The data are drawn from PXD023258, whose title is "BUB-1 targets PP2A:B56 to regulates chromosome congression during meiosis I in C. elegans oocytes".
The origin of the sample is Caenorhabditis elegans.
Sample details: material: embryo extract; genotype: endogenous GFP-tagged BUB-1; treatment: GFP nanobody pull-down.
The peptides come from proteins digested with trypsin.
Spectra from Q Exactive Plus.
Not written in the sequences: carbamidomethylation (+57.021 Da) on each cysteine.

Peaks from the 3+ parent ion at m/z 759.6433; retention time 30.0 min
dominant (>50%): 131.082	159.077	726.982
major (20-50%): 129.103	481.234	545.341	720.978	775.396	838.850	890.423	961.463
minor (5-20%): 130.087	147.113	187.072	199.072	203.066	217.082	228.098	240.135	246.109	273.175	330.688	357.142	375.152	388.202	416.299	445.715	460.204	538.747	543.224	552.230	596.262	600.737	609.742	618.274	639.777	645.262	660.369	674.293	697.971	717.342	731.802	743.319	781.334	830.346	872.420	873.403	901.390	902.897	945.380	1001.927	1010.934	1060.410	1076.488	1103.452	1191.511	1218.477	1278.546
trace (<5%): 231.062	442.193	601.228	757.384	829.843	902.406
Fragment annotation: precursor-H3PO4+++ (726.982), a2 (131.082), b2 (159.077), y7 (890.423), y1-H2O (129.103), y6 (775.396), y4 (545.341), y8++ (481.234), y8 (961.463), y15-H3PO4++ (838.850), y5 (660.369), y6++ (388.202), y18-H3PO4++ (1010.934), b12-H3PO4++ (609.742), y9 (1076.488), y9++ (538.747), y11++ (639.777), b6 (618.274), y5++ (330.688), y16-H3PO4++ (902.897), y14-H3PO4++ (781.334), b9-H3PO4 (901.390), y7++ (445.715), y3 (416.299), b3 (246.109), y1 (147.113), b12-H3PO4 (1218.477), b4-H2O (357.142), b11-H3PO4 (1103.452), y4++ (273.175), y13-H3PO4++ (731.802), y1-NH3 (130.087), internal SE (217.082), b7 (717.342), y10++ (596.262), y7-H2O (872.420), b3-H2O (228.098), internal SEKD (460.204), b4 (375.152), y7-NH3 (873.403), internal SE-H2O (199.072), b11-H3PO4++ (552.230), y10 (1191.511), internal DS (203.066), internal DA (187.072), b13-H3PO4++ (645.262), y11 (1278.546), internal DD (231.062), y6-H2O (757.384)
Peptide call: SASEKDVS(ph)DSDDADDDERLK (confidence 0.98)
Theoretical neutral mass: 2275.8965 Da
Precursor mass error: +5.1 ppm
Explained intensity: 87%
Backbone bonds with an ion: 15 of 19
Protein match: Mitotic checkpoint serine/threonine-protein kinase bub-1 (bub-1, Q21776)
Position in protein: 334-353
Protein's organism: Caenorhabditis elegans
Measured neutral mass: 2275.908 Da
Residues the ladder does not order: S1-A2, K5-D6, S8-D9, R18-L19